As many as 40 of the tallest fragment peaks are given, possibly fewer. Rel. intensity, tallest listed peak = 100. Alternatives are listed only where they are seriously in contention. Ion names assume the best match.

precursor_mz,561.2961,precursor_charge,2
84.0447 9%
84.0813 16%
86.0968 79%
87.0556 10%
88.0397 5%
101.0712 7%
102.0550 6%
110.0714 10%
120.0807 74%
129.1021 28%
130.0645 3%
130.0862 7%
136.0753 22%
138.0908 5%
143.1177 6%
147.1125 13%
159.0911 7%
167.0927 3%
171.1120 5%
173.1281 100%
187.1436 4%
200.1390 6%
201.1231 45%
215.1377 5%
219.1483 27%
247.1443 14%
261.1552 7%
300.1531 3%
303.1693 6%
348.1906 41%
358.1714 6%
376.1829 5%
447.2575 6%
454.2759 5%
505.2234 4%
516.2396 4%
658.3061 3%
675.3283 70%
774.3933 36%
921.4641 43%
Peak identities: 84.0447 = imm E-H2O, 84.0813 = imm K-NH3, 86.0968 = imm L/I, 87.0556 = imm N, 102.0550 = imm E, 120.0807 = imm F, 129.1021 = y1-H2O, 130.0862 = y1-NH3, 143.1177 = internal LG-CO, 147.1125 = y1, 171.1120 = internal LG, 173.1281 = a2, 201.1231 = b2, 219.1483 = internal FV-CO, 247.1443 = internal FV, 261.1552 = y2, 300.1531 = internal LGE, 348.1906 = b3, 358.1714 = y3-H2O, 376.1829 = y3, 447.2575 = b4, 505.2234 = y4, 658.3061 = y6-NH3, 675.3283 = y6, 774.3933 = y7, 921.4641 = y8
Likeliest peptide: SLFVLGES[Formyl]NK
Probability correct: 90%
Chemical formula: C50H80N12O17 | Explained intensity: 88% | Bonds covered: 7 of 9 | Protein match: Large ribosomal subunit protein uL4 (rplD, A5FMY0)

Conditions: In terms of species, the sample is from Flavobacterium johnsoniae. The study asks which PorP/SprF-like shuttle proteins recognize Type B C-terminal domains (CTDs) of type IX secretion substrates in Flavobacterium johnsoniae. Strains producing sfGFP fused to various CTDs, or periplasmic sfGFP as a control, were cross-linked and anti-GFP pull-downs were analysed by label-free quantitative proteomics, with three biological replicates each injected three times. Recorded for this sample: strain: CJ1827 (streptomycin-resistant derivative of ATCC 17061); material: cell lysate; medium: Casitone Yeast Extract (CYE); extract: anti-GFP co-immunoprecipitation after DSSO cross-linking. Protease for the digest: trypsin. Acquisition was done on Q Exactive Plus. Peaks come from MaxQuant's processed lists, in which most multiply charged fragments are given as 1+.